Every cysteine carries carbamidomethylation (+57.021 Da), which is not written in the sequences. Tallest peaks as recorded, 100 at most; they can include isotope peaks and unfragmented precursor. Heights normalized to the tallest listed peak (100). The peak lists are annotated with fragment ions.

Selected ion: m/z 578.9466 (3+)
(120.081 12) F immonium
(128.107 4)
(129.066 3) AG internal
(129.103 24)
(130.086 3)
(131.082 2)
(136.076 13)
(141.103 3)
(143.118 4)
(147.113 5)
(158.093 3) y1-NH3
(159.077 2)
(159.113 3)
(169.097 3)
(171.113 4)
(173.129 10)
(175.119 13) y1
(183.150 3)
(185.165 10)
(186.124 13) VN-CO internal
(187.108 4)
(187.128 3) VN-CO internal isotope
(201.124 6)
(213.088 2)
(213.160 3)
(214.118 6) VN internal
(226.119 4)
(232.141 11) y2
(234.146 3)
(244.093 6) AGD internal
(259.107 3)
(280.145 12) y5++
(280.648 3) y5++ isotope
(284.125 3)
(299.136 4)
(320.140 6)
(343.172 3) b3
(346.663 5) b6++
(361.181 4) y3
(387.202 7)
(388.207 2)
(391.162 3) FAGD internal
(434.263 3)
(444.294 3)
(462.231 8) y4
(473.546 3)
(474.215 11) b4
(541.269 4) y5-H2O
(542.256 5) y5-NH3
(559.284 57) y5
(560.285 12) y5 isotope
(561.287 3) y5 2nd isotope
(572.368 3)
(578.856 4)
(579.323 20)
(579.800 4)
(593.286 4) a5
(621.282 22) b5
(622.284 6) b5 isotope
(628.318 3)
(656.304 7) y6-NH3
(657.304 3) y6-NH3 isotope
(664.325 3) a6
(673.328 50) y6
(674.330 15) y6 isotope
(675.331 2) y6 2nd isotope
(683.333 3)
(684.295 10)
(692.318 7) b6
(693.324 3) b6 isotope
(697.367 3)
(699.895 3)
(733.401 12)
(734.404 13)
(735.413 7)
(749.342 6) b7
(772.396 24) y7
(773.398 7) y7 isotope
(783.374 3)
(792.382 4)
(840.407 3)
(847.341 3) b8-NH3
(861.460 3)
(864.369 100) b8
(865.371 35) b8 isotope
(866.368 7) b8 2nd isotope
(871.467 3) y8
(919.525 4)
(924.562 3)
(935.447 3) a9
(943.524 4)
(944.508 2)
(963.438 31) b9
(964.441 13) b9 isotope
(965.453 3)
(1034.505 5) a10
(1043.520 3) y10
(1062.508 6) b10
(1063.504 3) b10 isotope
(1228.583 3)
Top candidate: RDAMFAGDVVNPTEGR
Confidence in the match: almost certain
Close rivals: none
Mods: none
Formula: C72H115N23O25S
Theoretical neutral mass: 1733.8155 Da
Error: +1.4 ppm
Explained intensity: 68%
Bonds covered: 13 of 15
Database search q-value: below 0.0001
Order taken from the database: R1-A3

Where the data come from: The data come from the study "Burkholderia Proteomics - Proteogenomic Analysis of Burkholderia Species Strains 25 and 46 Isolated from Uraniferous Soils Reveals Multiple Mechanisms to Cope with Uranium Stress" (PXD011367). This one is from Burkholderia sp. H5.7(2011). Peptides were generated by digestion with trypsin. Mass spectrometer used: Q Exactive.